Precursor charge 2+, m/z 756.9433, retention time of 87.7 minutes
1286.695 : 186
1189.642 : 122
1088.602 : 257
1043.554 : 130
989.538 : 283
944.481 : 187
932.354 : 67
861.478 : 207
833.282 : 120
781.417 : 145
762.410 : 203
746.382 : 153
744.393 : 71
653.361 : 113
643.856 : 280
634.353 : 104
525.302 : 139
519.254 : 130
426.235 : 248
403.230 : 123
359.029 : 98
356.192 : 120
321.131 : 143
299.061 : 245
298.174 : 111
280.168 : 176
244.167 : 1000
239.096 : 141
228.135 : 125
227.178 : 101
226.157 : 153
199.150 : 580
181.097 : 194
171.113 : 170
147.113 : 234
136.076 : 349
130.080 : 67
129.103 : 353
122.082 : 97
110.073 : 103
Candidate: ILPTVQVQQYVPK
Confidence: 0.99
Could also be: none
Elemental formula: C71H117N17O19
Monoisotopic mass: 1511.8712 Da
Mass error: +0.6 ppm
Matched intensity: 60%
Bond coverage: 9 of 12
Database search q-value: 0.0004
Source protein: Ubiquitin-activating enzyme E1 C-terminal domain-containing protein (GSPATT00020714001, A0DVJ4)
Protein positions: 256-268
Organism: Paramecium tetraurelia
Neutral mass: 1511.872 Da
Residues the ladder does not order: Q9-V11
Peaks accounted for: y1-H2O at 129.10; immonium Y at 136.08; y1 at 147.11; b2 at 227.18; internal-VQ at 228.14; y2 at 244.17; internal-PTV at 298.17; internal-QVQ at 356.19; internal-PTVQ at 426.24; internal-VQQY at 519.25; internal-PTVQV at 525.30; y5 at 634.35; y11^2 at 643.86; internal-PTVQVQ at 653.36; y6 at 762.41; y7 at 861.48; y8 at 989.54; y9 at 1088.60; y10 at 1189.64; y11 at 1286.70

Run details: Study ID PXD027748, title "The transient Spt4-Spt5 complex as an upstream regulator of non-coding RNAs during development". In terms of species, the sample is from Paramecium tetraurelia. The study examines the role of the Spt4-Spt5 elongation complex in germline non-coding transcription during meiosis in Paramecium tetraurelia. Cells expressing 3xFLAG-tagged Spt4mB or Spt5m, and control cells, were harvested at the start of the sexual cycle, and anti-FLAG pull-downs were analysed by mass spectrometry to identify interacting proteins. Conditions of this sample: material: whole-cell extract; time: beginning of sexual cycle (meiosis); medium: WGP medium, then starved; extract: anti-FLAG immunoprecipitate. Digestion of the proteins employed trypsin. Instrument of acquisition: Q Exactive.